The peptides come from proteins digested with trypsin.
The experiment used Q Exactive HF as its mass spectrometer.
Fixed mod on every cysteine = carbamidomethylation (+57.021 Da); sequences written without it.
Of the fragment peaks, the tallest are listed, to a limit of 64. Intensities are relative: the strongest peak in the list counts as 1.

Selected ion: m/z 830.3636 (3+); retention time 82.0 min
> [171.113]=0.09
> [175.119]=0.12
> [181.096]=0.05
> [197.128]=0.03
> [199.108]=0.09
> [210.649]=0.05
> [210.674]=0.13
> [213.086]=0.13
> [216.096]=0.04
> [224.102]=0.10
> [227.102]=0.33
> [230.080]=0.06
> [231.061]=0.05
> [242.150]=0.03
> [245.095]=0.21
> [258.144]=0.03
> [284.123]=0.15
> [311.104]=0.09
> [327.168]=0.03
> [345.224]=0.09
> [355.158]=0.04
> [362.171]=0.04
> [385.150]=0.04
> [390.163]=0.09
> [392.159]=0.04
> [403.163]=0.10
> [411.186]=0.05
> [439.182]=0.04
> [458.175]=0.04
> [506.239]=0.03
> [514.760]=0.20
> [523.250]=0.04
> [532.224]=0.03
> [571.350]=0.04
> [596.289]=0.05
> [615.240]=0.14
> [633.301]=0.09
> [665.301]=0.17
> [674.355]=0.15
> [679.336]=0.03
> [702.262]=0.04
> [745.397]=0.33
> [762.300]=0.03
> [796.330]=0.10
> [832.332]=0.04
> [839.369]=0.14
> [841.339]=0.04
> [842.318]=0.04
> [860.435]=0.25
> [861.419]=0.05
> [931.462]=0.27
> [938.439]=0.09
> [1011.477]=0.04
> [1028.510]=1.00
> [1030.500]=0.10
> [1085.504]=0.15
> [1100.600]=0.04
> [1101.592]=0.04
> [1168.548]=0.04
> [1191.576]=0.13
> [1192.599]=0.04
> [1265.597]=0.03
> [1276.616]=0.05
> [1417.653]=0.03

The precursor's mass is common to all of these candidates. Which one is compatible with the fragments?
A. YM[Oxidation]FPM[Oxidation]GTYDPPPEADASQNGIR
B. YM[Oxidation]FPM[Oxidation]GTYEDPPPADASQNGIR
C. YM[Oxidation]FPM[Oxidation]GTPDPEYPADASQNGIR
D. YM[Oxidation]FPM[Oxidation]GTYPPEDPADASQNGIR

Candidate C.

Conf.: 0.99
Assigned peaks:
175.119: y1
345.224: y3
674.355: y6
745.397: y7
860.435: y8
931.462: y9
1028.510: y10
514.760: y10^2
1191.576: y11
596.289: y11^2
1417.653: y13
311.104: b2
458.175: b3
702.262: b5
1011.477: y10-NH3
506.239: y10-NH3^2
796.330: b7-CH4SO
842.318: b7-H2O
171.113: int(GI)
181.096: int(TP-H2O)
199.108: int(TP)
213.086: int(PD)
216.096: int(SQ)
227.102: int(PE)
245.095: int(PM[Oxidation])
284.123: int(PAD)
355.158: int(PADA)
390.163: int(PEY)
392.159: int(M[Oxidation]FP)
403.163: int(PM[Oxidation]GT)
411.186: int(TPDP)
439.182: int(PDPE)
615.240: int(PM[Oxidation]GTPD)